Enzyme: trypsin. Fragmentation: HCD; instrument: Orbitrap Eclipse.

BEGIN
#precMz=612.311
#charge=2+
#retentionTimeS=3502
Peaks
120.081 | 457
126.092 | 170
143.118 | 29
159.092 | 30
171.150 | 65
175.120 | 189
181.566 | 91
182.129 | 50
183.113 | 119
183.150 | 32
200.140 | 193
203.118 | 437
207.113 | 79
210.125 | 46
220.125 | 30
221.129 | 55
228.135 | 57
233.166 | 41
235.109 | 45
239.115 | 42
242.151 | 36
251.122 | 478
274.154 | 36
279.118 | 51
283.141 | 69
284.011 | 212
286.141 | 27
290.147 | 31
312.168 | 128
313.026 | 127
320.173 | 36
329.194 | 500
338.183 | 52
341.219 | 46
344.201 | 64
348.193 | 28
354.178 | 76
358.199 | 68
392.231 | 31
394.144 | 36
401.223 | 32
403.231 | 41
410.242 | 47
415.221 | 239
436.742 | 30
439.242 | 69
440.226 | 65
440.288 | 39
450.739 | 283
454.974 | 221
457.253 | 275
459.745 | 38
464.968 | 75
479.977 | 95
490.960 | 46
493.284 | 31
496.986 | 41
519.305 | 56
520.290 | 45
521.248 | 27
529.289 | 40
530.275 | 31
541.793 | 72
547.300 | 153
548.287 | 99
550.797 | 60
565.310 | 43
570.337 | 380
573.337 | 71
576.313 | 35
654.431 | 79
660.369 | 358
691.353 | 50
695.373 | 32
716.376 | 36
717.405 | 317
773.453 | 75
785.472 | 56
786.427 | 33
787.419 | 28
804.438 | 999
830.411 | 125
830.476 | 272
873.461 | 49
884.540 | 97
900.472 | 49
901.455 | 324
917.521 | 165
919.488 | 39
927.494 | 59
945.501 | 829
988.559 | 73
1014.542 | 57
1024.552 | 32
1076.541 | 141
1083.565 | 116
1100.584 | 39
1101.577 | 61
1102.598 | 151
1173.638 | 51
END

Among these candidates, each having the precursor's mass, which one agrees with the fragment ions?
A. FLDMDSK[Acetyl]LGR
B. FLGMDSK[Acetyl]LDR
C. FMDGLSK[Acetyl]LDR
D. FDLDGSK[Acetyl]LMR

Option C: FMDGLSK[Acetyl]LDR. Per candidate, the matched b and y ions number 2 for A, 6 for B, 11 for C and 2 for D.

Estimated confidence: 0.99
Peaks accounted for: 175.120 is y1 +R | 290.147 is y2 +D | 403.231 is y3 +L | 573.337 is y4 +K[Acetyl] | 660.369 is y5 +S | 773.453 is y6 +L | 830.476 is y7 +G | 945.501 is y8 +D | 1076.541 is y9 +M | 279.118 is b2 +FM | 394.144 is b3 +D | 927.494 is y8-H2O | 251.122 is a2 | 286.141 is internal DGL | 120.081 is immonium F | 126.092 is immonium K(ac)-NH3 | 143.118 is immonium K(ac)
Further peaks fit a co-eluting peptide: QVVTHPANALSFLQPGR, charge 3, m/z 612.34; its peaks: 228.135 is b2 | 329.194 is y3 | 457.253 is y4 | 565.310 is b5 | 570.337 is y5 | 717.405 is y6 | 804.438 is y7 | 917.521 is y8 | 988.559 is y9 | 1102.598 is y10 | 1173.638 is y11